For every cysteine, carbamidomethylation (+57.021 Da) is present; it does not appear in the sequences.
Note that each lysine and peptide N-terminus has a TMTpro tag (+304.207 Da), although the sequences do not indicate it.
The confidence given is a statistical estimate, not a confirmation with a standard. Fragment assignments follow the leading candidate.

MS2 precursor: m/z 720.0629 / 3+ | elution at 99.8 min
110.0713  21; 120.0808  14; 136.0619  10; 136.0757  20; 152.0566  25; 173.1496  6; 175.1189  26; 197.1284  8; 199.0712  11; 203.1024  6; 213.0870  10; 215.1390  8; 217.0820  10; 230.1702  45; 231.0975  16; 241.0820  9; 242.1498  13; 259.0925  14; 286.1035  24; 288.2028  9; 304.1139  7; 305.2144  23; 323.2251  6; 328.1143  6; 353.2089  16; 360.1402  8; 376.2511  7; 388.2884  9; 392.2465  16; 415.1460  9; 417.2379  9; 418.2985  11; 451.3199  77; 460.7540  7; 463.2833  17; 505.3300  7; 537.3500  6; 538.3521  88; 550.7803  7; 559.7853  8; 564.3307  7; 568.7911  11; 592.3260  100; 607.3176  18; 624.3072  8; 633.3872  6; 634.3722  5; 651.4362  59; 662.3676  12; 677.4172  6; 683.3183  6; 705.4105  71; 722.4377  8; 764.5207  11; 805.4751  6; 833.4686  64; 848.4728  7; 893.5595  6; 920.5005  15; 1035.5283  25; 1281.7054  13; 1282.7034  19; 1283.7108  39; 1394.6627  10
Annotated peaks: DT-H2O internal = 199.0712, TE-CO internal = 203.1024, TE-H2O internal = 213.0870, DT internal = 217.0820, TE internal = 231.0975, EE-H2O internal = 241.0820, LQ internal = 242.1498, EE internal = 259.0925, SDT-H2O internal = 286.1035, SDT internal = 304.1139, tag ion = 305.2144, TEE internal = 360.1402, b1 = 392.2465, y1 = 451.3199, b2 = 463.2833, y2 = 538.3521, a3 = 564.3307, b3 = 592.3260, y3 = 651.4362, a4 = 677.4172, b4 = 705.4105, y4 = 764.5207, a5 = 805.4751, b5 = 833.4686, y5 = 893.5595, b6 = 920.5005, b7 = 1035.5283, b10 = 1394.6627
Candidate sequences:
1) SAELQSDTEEILSK | firm, 99%
Molecular formula: C80[13C]14H158N18[15N]4O34
Calculated monoisotopic mass: 2157.1662 Da
Mass error: +0.3 ppm
Bond coverage: 12 of 13
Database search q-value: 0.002
Protein match: U5 small nuclear ribonucleoprotein 200 kDa helicase (SNRNP200, O75643)
Residues: 1905-1918
Organism: Homo sapiens
Precursor neutral mass: 2157.167 Da
Termini: one end was not made by the enzyme

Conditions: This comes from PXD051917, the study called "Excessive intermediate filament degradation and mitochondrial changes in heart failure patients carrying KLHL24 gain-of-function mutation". The specimen is from Homo sapiens. Enzymatic digestion was performed using trypsin. Fragment spectra were generated by HCD and measured on Orbitrap Exploris 480.